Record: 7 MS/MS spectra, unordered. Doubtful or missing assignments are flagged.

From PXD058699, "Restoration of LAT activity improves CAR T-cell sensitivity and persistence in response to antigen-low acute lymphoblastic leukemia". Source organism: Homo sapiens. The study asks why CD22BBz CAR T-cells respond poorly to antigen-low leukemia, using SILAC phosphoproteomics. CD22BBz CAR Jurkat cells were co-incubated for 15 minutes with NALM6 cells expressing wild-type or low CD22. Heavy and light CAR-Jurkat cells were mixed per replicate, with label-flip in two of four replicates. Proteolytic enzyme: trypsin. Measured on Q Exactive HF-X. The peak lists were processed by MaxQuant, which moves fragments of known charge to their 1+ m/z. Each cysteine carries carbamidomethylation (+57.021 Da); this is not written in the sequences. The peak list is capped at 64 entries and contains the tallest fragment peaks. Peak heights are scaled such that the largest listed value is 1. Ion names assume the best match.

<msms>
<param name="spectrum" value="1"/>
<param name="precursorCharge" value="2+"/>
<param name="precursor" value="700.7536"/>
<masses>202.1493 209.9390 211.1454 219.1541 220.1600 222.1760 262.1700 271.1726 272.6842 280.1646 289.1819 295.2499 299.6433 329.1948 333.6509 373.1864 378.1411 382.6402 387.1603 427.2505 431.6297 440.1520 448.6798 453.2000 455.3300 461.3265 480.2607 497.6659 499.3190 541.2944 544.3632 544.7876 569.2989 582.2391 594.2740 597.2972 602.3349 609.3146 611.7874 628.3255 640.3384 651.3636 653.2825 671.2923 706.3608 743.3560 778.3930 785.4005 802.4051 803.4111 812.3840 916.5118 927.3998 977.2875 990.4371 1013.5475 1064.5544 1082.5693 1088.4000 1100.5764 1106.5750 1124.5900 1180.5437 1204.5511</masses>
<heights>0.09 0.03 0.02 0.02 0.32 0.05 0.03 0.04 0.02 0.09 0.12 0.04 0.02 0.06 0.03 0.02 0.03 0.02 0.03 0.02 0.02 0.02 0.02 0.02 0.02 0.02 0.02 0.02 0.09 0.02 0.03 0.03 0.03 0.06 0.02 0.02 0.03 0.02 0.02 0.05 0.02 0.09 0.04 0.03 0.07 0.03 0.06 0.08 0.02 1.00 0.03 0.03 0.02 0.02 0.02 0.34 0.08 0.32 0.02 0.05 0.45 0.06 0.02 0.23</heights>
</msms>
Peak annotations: y3 = 329.1948 | b3 = 373.1864 | b6-98 = 640.3384
Top candidate: RTDALT[Phospho]S[Phospho]S[Phospho]PGR 35%; else anything else 65%
Neutral mass: 1399.493 Da

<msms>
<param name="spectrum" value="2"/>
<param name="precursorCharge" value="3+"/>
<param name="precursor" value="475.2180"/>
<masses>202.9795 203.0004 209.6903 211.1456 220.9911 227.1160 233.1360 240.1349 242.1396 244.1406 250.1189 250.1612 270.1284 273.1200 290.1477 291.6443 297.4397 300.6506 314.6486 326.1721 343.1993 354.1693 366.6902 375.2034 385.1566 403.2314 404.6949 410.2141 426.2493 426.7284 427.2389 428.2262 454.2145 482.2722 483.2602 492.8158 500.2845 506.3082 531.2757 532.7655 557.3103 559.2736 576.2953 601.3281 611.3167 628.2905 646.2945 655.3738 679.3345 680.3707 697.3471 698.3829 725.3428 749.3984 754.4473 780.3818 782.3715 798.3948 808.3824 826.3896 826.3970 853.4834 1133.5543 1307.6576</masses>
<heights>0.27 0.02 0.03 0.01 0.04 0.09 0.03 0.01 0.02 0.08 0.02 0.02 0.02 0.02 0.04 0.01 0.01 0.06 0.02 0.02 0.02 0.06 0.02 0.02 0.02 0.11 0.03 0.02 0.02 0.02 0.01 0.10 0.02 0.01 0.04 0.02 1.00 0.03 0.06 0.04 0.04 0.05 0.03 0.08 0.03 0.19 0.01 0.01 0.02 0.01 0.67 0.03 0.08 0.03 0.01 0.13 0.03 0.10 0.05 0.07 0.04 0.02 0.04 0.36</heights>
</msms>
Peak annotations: internal PL = 211.1456 | b2-17 = 227.1160 | b2 = 244.1406 | y2-17 = 273.1200 | y2 = 290.1477 | b6-98^2+ = 314.6486 | internal PLD = 326.1721 | y3 = 403.2314 | b4-18 = 410.2141 | b4 = 428.2262 | y4-18 = 482.2722 | y4-17 = 483.2602 | y4 = 500.2845 | a5 = 531.2757 | b5 = 559.2736 | y5 = 601.3281 | b6-98 = 628.2905 | y6-18 = 680.3707 | y6 = 698.3829 | b7-98 = 725.3428 | b8-98 = 826.3896
Top candidate: SRPSMS[Phospho]PTPLDR 99%
Intensity explained: 46%; From protein: Serine/arginine repetitive matrix protein 2 (SRRM2, Q9UQ35); Neutral mass: 1422.632 Da; Cleavage: one end was not made by the enzyme

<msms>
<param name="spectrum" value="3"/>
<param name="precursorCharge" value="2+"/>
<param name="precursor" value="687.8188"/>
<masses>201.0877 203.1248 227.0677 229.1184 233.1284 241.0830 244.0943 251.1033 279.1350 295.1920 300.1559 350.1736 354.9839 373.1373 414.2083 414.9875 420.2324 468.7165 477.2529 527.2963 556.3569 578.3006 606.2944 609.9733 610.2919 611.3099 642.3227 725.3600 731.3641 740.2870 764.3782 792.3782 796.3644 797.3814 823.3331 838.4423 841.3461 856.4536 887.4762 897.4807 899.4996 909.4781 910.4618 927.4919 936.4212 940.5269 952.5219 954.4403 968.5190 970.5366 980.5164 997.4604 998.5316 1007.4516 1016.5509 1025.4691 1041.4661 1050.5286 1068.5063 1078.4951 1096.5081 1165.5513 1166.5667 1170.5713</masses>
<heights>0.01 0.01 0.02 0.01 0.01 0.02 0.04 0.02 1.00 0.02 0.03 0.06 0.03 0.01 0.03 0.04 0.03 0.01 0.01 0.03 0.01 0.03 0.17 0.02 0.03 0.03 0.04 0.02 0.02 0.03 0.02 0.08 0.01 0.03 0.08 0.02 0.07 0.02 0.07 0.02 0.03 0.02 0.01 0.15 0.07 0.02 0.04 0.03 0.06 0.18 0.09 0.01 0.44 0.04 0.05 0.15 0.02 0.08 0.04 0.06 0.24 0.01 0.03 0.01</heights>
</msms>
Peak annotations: internal LD = 229.1184 | y2 = 279.1350 | y3 = 350.1736 | b4-98 = 414.2083 | b8-18^2+ = 468.7165 | b5-98 = 527.2963 | b6-98 = 642.3227 | b7-18 = 823.3331 | b7 = 841.3461 | b8-98 = 856.4536 | b9-98 = 927.4919 | b8-18 = 936.4212 | b8 = 954.4403 | b10-98 = 998.5316 | b9-18 = 1007.4516 | b9 = 1025.4691 | a10 = 1068.5063 | b10-18 = 1078.4951 | b10 = 1096.5081
Top candidate: RTSS[Phospho]LDTLAAPY 50%; else RTS[Phospho]SLDTLAAPY 30%; else RT[Phospho]SSLDTLAAPY 15%
The site of the modification is ambiguous.
From protein: Protein FAM117B (FAM117B, Q6P1L5); Neutral mass: 1373.623 Da

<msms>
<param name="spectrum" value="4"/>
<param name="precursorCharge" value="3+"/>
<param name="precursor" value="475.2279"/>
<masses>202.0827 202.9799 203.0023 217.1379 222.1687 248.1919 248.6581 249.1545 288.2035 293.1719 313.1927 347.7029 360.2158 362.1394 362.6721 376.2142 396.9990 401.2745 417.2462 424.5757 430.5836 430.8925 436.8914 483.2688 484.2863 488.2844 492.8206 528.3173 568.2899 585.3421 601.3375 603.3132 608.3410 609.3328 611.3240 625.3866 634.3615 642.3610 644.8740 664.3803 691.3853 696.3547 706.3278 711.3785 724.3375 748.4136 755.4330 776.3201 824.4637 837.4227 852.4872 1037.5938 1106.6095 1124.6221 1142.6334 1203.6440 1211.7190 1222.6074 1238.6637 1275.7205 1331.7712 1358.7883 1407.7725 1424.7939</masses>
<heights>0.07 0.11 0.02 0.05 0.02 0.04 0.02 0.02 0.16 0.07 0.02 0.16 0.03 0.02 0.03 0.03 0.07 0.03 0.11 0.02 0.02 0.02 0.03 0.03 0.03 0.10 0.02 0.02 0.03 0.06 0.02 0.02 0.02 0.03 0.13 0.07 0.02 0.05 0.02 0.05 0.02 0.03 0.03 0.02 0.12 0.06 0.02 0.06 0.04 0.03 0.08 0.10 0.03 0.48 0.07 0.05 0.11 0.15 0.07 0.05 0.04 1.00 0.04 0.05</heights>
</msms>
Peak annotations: b2 = 202.0827 | y2 = 288.2035 | y5^2+ = 293.1719 | y3 = 417.2462 | y4 = 488.2844 | y10^2+ = 568.2899 | y5 = 585.3421 | y6 = 642.3610 | y7-98 = 711.3785 | y8-98 = 824.4637 | y10-98 = 1037.5938 | y11-98 = 1124.6221 | y11 = 1222.6074 | y12-98 = 1238.6637
Top candidate: SNSGRLS[Phospho]GPAELR 98%
Intensity explained: 32%; From protein: Melanoma inhibitory activity protein 2 (MIA2, Q96PC5); Neutral mass: 1422.662 Da; Cleavage: one end was not made by the enzyme

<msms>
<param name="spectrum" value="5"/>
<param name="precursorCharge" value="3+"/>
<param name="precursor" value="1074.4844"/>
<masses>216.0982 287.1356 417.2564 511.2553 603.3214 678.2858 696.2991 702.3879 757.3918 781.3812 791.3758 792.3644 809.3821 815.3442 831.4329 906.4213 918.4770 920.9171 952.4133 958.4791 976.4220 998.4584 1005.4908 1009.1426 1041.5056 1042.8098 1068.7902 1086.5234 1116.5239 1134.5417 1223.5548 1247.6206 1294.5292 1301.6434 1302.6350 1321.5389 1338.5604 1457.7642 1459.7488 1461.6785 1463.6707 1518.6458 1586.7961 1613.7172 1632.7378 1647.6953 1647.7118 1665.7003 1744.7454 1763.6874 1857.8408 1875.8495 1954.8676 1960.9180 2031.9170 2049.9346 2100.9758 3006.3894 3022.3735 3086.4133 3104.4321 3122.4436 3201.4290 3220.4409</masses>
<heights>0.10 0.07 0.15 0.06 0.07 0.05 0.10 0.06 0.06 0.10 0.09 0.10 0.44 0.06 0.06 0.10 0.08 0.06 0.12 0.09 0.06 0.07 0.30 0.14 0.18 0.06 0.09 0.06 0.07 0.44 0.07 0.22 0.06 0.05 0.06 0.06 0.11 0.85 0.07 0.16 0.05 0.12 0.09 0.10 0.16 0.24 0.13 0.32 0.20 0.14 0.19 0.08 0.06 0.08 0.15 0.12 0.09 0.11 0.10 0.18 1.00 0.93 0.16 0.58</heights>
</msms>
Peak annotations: y3 = 417.2564 | y5 = 603.3214 | y6 = 702.3879 | y7 = 831.4329 | y8 = 918.4770 | b8 = 952.4133 | y17^2+ = 958.4791 | y9 = 1005.4908 | parent-98^3+ = 1041.5056 | y10-18 = 1116.5239 | y10 = 1134.5417 | y11 = 1247.6206 | b12-98 = 1294.5292 | y13 = 1457.7642 | y14 = 1586.7961 | b15-98 = 1665.7003 | b15 = 1763.6874 | b17-98 = 1875.8495 | parent = 3220.4409
Top candidate: EDEIRGHDEGS[Phospho]SLEEPLIESSEVADNRK as its M+1 isotope 60%; else EDEIRGHDEGSS[Phospho]LEEPLIESSEVADNRK as its M+1 isotope 30%
The site of the modification is ambiguous.
From protein: Zinc finger protein Helios (IKZF2, Q9UKS7); Neutral mass: 3220.431 Da (M+1 peak)

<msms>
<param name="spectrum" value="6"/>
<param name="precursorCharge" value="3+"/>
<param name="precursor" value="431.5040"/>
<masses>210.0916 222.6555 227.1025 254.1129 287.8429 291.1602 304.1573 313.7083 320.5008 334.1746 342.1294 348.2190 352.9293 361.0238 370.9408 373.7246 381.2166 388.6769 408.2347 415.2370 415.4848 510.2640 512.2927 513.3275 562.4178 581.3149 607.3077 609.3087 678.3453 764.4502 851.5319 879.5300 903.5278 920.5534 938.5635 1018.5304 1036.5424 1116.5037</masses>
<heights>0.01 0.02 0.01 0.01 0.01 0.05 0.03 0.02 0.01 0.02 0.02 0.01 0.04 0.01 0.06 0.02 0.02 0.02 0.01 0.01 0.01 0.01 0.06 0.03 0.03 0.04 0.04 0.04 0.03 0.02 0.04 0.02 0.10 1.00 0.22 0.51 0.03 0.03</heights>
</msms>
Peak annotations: none
Top candidate: no confident match
Neutral mass: 1291.490 Da

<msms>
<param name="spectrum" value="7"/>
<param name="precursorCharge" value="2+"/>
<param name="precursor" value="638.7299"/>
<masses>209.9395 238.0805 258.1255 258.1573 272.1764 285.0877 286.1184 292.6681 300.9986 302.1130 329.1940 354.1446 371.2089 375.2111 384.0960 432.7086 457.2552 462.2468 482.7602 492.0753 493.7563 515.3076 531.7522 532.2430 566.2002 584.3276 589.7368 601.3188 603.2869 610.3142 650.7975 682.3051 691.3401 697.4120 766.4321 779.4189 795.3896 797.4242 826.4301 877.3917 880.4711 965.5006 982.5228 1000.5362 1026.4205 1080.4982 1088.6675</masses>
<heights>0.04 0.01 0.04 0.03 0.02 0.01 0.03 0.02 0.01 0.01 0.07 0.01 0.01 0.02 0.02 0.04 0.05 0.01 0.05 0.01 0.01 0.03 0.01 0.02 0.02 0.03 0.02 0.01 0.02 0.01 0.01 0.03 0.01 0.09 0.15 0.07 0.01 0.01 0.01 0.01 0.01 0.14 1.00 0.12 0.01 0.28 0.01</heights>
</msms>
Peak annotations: y4^2+ = 258.1573 | y5-98^2+ = 292.6681 | b3-98 = 384.0960 | y7-98^2+ = 432.7086 | y4 = 515.3076 | y5-98 = 584.3276 | parent-98^2+ = 589.7368 | y5 = 682.3051 | y6-98 = 697.4120 | y6 = 795.3896
Top candidate: S[Phospho]FS[Phospho]IS[Phospho]PSRR 85%; else anything else 15%
Intensity explained: 12%; From protein: Protein SON (SON, P18583); Neutral mass: 1275.445 Da